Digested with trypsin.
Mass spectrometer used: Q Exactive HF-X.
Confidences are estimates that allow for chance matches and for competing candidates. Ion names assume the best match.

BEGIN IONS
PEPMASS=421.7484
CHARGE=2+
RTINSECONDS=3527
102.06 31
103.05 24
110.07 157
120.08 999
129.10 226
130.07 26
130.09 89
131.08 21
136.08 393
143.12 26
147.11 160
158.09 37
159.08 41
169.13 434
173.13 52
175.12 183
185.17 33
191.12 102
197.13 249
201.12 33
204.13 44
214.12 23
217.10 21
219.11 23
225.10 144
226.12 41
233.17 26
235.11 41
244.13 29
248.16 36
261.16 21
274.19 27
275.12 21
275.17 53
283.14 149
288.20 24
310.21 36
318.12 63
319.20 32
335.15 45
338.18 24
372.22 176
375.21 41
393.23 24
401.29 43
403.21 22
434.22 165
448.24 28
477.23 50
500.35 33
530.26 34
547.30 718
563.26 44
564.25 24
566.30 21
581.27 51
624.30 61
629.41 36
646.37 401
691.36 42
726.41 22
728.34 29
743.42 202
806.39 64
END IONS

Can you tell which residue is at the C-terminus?
It is arginine (R).

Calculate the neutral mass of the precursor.
The expression (m/z − 1.00728) × 2 evaluates to 841.482 Da.

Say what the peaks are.
158.09 → y1-NH3
169.13 → a2
175.12 → y1
197.13 → b2
310.21 → int. PVL
318.12 → y2-NH3
335.15 → y2
372.22 → y6^2
434.22 → y3
547.30 → y4
646.37 → y5
743.42 → y6

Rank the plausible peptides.
VPVLVC(+57.02)R [0.90]; else VPVIVC(+57.02)R [0.05]

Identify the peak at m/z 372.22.
The ion y6^2 accounts for m/z 372.22: the last 6 residues (PVLVCR), charge 2+.

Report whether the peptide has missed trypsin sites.
Missed cleavages: none.